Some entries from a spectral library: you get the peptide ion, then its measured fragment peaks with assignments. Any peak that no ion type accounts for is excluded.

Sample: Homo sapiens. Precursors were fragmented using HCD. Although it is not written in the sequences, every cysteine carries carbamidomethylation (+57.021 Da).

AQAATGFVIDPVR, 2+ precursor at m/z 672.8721
(120.082,306) = immonium F,
(175.120,207) = y1+,
(183.078,253) = b2-NH3+,
(200.104,745) = b2+,
(271.141,578) = b3+,
(342.179,86) = b4+,
(371.242,999) = y3+,
(486.270,150) = y4+,
(599.355,270) = y5+,
(698.424,346) = y6+,
(845.490,227) = y7+,
(902.515,674) = y8+,
(1003.565,630) = y9+,
(1074.600,368) = y10+,
(1127.630,103) = y11-H2O+,
(1145.638,694) = y11+
Match confidence: 99%